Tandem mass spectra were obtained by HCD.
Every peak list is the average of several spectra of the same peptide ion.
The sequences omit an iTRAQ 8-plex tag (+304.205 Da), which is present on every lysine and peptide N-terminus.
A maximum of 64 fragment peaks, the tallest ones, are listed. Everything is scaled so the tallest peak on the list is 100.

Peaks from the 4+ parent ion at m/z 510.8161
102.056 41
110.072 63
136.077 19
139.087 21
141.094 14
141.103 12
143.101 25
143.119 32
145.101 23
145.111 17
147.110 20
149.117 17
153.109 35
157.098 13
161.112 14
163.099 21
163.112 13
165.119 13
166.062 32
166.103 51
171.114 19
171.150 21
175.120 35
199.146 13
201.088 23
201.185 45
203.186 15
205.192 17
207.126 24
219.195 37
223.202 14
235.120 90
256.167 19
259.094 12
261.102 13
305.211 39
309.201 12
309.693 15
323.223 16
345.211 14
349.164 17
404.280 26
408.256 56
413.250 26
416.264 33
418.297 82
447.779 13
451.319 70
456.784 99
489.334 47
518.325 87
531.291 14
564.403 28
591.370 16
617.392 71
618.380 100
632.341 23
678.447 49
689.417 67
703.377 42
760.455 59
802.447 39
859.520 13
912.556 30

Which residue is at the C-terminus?
Lysine, K.

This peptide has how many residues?
Residues: 14.

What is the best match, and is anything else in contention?
1. IAEAAVVGIPHNIK: 99%

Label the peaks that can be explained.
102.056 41 E immonium
110.072 63 H immonium
136.077 19 unassigned
139.087 21 unassigned
141.094 14 unassigned
141.103 12 unassigned
143.101 25 unassigned
143.119 32 unassigned
145.101 23 unassigned
145.111 17 unassigned
147.110 20 unassigned
149.117 17 unassigned
153.109 35 unassigned
157.098 13 unassigned
161.112 14 unassigned
163.099 21 unassigned
163.112 13 unassigned
165.119 13 unassigned
166.062 32 unassigned
166.103 51 unassigned
171.114 19 unassigned
171.150 21 unassigned
175.120 35 unassigned
199.146 13 unassigned
201.088 23 unassigned
201.185 45 unassigned
203.186 15 unassigned
205.192 17 unassigned
207.126 24 unassigned
219.195 37 unassigned
223.202 14 unassigned
235.120 90 unassigned
256.167 19 internal-VVG
259.094 12 unassigned
261.102 13 unassigned
305.211 39 cleaved tag
309.201 12 unassigned
309.693 15 unassigned
323.223 16 unassigned
345.211 14 unassigned
349.164 17 internal-PHN
404.280 26 unassigned
408.256 56 y4(2+)
413.250 26 unassigned
416.264 33 unassigned
418.297 82 b1
447.779 13 unassigned
451.319 70 y1
456.784 99 y5(2+)
489.334 47 b2
518.325 87 unassigned
531.291 14 unassigned
564.403 28 y2
591.370 16 y8(2+)
617.392 71 unassigned
618.380 100 b3
632.341 23 unassigned
678.447 49 y3
689.417 67 b4
703.377 42 unassigned
760.455 59 b5
802.447 39 unassigned
859.520 13 b6
912.556 30 y5

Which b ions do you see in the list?
b1, b2, b3, b4, b5 and b6.

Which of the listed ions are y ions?
y1, y2, y3, y4, y5 and y8.

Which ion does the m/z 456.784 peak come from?
m/z 456.784 = y5(2+); the last 5 residues (PHNIK), charge 2+.